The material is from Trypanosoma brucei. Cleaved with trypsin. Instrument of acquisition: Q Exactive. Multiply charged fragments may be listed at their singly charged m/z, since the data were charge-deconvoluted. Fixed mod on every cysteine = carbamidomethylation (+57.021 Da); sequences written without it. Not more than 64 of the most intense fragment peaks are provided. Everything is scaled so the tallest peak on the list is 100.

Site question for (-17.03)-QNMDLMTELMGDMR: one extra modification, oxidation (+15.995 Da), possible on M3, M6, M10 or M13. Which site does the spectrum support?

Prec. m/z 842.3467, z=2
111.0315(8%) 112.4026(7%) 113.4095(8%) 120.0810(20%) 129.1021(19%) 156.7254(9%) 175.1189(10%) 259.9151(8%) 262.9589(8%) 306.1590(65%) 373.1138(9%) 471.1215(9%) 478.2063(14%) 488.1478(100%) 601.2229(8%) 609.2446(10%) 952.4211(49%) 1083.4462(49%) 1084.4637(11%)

The modification must be on M3, not on M6, to fit b3 at 373.1138, b4 at 488.1478 and y9 at 1083.4462. M3, not M10, is consistent with b4 at 488.1478, y8 at 952.4211 and y9 at 1083.4462. Checked against y2 at 306.1590, b4 at 488.1478 and y8 at 952.4211: M3 fits, no fit for M13. The answer is M3, corresponding to (-17.03)-QNM(+15.99)DLMTELMGDMR.

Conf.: very strong, 99%
Fragment assignments: y1 = 175.1189 | y2 = 306.1590 | b3 = 373.1138 | b4-NH3 = 471.1215 | y4 = 478.2063 | b4 = 488.1478 | b5 = 601.2229 | y5 = 609.2446 | y8 = 952.4211 | y9 = 1083.4462